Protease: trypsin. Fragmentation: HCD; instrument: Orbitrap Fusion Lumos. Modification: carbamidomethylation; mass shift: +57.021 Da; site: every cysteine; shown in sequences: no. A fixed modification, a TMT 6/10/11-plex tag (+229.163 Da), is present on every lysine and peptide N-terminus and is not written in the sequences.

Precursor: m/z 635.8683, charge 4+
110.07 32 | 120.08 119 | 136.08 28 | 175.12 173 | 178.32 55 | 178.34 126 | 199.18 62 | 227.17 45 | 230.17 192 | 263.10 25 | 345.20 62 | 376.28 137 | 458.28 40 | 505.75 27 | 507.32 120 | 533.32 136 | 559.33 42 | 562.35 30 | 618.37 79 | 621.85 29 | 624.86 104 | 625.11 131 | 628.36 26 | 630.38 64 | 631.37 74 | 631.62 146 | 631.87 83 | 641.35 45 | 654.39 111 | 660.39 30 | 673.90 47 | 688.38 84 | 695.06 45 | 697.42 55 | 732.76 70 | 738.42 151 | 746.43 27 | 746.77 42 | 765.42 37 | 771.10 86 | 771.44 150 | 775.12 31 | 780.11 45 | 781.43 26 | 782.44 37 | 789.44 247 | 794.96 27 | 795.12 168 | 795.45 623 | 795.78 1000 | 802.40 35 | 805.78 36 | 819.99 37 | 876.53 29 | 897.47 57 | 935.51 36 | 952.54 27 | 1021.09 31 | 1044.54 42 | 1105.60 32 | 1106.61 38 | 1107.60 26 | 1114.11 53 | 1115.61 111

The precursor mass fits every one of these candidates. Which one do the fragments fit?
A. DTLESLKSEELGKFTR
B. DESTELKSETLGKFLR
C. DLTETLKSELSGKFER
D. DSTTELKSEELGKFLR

C, peptide DLTETLKSELSGKFER. Count of matched b and y ions: 7 for A, 4 for B, 20 for C and 5 for D.

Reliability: firm
Peak labels: {"immonium F": 120.08, "y1": 175.12, "whole tag": 230.17, "b1": 345.20, "b2": 458.28, "y7²⁺": 533.32, "b3": 559.33, "internal-GKF": 562.35, "y12³⁺": 618.37, "b7²⁺": 630.38, "prec-H2O⁴⁺": 631.37, "prec-NH3⁴⁺": 631.62, "prec-NH3⁴⁺ M+1": 631.87, "y9²⁺": 641.35, "b8²⁺": 673.90, "b4": 688.38, "y14³⁺": 695.06, "b13³⁺": 697.42, "y15³⁺": 732.76, "b9²⁺": 738.42, "b14³⁺": 746.43, "b14³⁺ M+1": 746.77, "b15³⁺": 789.44, "b10²⁺": 794.96, "y10²⁺": 819.99, "y11²⁺": 876.53, "y6-NH3": 935.51, "y6": 952.54}